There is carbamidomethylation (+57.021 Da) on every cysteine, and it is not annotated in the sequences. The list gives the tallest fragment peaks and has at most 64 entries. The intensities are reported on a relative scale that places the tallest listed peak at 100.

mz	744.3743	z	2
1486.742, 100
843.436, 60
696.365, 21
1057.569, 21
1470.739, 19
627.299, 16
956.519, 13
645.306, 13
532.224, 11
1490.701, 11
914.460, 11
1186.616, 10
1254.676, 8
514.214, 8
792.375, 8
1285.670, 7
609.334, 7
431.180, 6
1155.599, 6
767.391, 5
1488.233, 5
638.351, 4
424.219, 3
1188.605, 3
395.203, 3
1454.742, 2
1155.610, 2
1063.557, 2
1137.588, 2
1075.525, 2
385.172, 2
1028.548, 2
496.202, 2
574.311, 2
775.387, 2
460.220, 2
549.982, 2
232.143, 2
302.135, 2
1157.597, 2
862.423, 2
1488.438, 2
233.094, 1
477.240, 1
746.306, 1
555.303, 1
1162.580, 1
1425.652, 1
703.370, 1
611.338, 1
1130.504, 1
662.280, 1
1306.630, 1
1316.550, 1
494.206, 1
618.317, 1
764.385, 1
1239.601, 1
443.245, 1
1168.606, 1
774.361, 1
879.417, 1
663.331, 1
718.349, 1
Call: SDVETIFSK[+86.0368]YGR
Probability: 0.90
Lower-ranked matches: none found
Formula: C66H102N16O23 | Theoretical neutral mass: 1486.7304 Da | Error: +2.5 ppm | From protein: RNA-binding protein Raly (Raly, Q64012) | Location: 36-47 | Protein's organism: Mus musculus
Ion assignments: 232.143 is y_2, 302.135 is b_3, 395.203 is y_3, 431.180 is b_4, 514.214 is b_5-H2O, 532.224 is b_5, 609.334 is y_4, 627.299 is b_6-H2O, 645.306 is b_6, 696.365 is y_5, 764.385 is a_7, 774.361 is b_7-H2O, 792.375 is b_7, 843.436 is y_6, 879.417 is b_8, 956.519 is y_7, 1057.569 is y_8, 1075.525 is b_9-H2O, 1168.606 is y_9-H2O, 1186.616 is y_9, 1285.670 is y_10

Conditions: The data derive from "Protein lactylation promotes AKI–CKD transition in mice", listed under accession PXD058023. This one is from Mus musculus. Kidney tissue ground in liquid nitrogen and lysed in 8 M urea with deacetylase inhibitors (NAM, TSA). Proteins reduced with DTT, alkylated with iodoacetamide and digested with trypsin. Lactyl-lysine peptides enriched, analysed by LC-MS/MS on a timsTOF Pro. Peptides were produced with trypsin as the protease. Data acquired on timsTOF Pro. Peaks come from MaxQuant's processed lists, in which most multiply charged fragments are given as 1+.